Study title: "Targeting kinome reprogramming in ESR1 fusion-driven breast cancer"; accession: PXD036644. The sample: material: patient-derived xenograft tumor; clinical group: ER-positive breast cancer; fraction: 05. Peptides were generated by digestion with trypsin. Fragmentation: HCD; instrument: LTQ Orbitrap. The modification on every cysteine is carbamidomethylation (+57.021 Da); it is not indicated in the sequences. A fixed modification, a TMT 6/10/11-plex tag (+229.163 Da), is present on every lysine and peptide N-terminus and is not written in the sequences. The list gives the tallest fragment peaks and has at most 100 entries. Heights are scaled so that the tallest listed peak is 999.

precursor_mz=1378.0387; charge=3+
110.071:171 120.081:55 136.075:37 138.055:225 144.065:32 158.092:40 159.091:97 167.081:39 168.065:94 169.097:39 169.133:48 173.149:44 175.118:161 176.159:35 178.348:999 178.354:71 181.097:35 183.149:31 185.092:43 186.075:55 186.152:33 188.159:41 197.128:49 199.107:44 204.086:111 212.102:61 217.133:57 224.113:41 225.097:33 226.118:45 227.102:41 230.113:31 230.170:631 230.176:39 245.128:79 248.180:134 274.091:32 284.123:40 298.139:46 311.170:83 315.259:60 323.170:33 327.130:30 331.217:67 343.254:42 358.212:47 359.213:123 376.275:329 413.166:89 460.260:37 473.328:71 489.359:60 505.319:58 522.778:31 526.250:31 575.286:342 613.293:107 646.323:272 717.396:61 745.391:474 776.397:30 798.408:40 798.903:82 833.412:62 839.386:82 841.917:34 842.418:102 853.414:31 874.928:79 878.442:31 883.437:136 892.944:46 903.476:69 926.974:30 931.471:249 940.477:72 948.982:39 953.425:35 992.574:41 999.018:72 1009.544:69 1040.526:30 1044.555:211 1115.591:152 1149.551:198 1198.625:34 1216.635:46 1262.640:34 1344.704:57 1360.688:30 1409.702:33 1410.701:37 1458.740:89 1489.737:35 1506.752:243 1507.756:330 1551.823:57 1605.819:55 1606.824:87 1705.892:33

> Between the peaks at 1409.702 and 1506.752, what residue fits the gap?
The difference is 97.050, which corresponds to proline (P), residue mass 97.053.

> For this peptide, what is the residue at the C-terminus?
The residue is arginine (R).

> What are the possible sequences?
#1 ETDAVWLATQNHSTLVTETTVVPFLPVNPEYSSTR: 99%

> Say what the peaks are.
Imm-H	110.071
Imm-F	120.081
Imm-Y	136.075
y1-NH3	158.092
Imm-W	159.091
internal VP-CO	169.133
y1	175.118
internal VP	197.128
internal PE-CO	199.107
internal NP	212.102
internal PF-CO	217.133
internal HS	225.097
internal PE	227.102
internal TQ	230.113
tag ion	230.170
internal PF	245.128
internal PVN	311.170
a1	331.217
internal PFL	358.212
b1	359.213
b2	460.260
b3	575.286
y5	613.293
b4	646.323
a5	717.396
b5	745.391
b12^2	798.408
b13-NH3^2	833.412
y7	839.386
b13^2	841.917
b14-H2O^2	883.437
y16^2	903.476
b6	931.471
b15-NH3^2	940.477
b15^2	948.982
y8	953.425
b17-NH3^2	1040.526
b7	1044.555
b8	1115.591
y10	1149.551
b9-H2O	1198.625
b9	1216.635
y11	1262.640
b10	1344.704
y12	1409.702
y12 iso1	1410.701
b11	1458.740
y13-NH3	1489.737
y13	1506.752
y13 iso1	1507.756
y14	1605.819
y14 iso1	1606.824

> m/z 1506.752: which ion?
For m/z 1506.752, the assignment is y13: the last 13 residues (PFLPVNPEYSSTR), charge 1+.